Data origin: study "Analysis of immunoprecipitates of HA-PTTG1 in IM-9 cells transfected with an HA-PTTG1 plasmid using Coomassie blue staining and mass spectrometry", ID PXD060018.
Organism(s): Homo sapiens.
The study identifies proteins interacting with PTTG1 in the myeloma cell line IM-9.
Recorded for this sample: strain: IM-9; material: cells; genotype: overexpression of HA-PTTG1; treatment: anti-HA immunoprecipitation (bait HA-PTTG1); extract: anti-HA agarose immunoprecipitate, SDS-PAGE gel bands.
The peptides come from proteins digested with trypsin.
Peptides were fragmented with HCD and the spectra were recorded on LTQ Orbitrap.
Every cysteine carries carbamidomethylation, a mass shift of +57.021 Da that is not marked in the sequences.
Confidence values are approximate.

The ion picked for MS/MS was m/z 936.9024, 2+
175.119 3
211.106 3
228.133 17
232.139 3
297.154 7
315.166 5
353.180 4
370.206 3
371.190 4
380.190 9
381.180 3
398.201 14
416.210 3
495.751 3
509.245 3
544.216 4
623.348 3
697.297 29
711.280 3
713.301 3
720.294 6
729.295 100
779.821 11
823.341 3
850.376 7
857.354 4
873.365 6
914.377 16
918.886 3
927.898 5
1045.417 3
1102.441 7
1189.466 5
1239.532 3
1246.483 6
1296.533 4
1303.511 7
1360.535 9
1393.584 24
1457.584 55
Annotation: y1 (175.119) | b2-NH3 (211.106) | b2 (228.133) | y2 (232.139) | b3-H2O (297.154) | b3 (315.166) | b4-H2O (398.201) | b4 (416.210) | y5 (509.245) | y17-CH4SO^2 (697.297) | y7 (713.301) | y17-H2O^2 (720.294) | y17^2 (729.295) | y18^2 (779.821) | y19^2 (823.341) | y10-CH4SO (850.376) | y9 (857.354) | y10 (914.377) | precursor-H2O^2 (927.898) | y11 (1045.417) | y12 (1102.441) | y13 (1189.466) | y14 (1246.483) | y16-CH4SO (1296.533) | y15 (1303.511) | y16 (1360.535) | y17-CH4SO (1393.584) | y17 (1457.584)
Peptide: LNSTPGGGSGMGGSGM[Oxidation]GGYGR (0.99)
PTMs: oxidation on M16
Formula: C73H117N25O29S2
Theoretical neutral mass: 1871.7890 Da
Precursor error: +0.6 ppm
Explained intensity: 88%
Bond coverage: 15 of 20
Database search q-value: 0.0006
Protein match: Heterogeneous nuclear ribonucleoprotein H3 (HNRNPH3, P31942)
Position in protein: 267-287
Organism: Homo sapiens
Precursor neutral mass: 1871.790 Da
Peptide ends: one end was not made by the enzyme